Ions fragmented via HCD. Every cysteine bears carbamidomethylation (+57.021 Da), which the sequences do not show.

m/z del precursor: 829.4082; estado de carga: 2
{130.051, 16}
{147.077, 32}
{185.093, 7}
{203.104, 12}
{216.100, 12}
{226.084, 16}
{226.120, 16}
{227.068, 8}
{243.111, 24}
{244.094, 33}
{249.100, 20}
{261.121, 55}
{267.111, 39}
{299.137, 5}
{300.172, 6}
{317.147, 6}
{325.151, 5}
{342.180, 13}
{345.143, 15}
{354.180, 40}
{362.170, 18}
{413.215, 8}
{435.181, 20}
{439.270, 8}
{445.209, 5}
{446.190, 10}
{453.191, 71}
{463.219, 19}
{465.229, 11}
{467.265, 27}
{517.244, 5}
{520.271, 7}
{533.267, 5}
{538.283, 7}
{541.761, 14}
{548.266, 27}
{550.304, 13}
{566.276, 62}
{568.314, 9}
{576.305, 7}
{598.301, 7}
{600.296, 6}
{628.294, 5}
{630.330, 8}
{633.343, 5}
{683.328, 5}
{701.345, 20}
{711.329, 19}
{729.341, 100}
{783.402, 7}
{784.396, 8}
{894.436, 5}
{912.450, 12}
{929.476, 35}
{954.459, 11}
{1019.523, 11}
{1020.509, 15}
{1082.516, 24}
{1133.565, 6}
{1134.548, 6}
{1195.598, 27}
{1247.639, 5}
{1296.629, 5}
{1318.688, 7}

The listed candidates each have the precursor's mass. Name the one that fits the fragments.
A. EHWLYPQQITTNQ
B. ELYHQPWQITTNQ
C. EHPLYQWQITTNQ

Selected: A, EHWLYPQQITTNQ. b and y ions with a match: 15 for A, 11 for B and 12 for C.

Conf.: 99%
Peak assignments: 147.077 y1; 261.121 y2; 362.170 y3; 463.219 y4; 576.305 y5; 929.476 y8; 267.111 b2; 453.191 b3; 566.276 b4; 729.341 b5; 954.459 b7; 1082.516 b8; 541.761 b8 2+; 1195.598 b9; 598.301 b9 2+; 130.051 y1-NH3; 243.111 y2-H2O; 244.094 y2-NH3; 345.143 y3-NH3; 445.209 y4-H2O; 446.190 y4-NH3; 912.450 y8-NH3; 249.100 b2-H2O; 435.181 b3-H2O; 548.266 b4-H2O; 711.329 b5-H2O; 538.283 a4; 701.345 a5; 185.093 TT-H2O internal; 203.104 TT internal; 216.100 TN internal; 226.120 PQ internal; 299.137 TTN-H2O internal; 300.172 WL internal; 317.147 TTN internal; 354.180 PQQ internal; 467.265 PQQI internal; 517.244 YPQQ internal; 568.314 PQQIT internal; 600.296 HWLY internal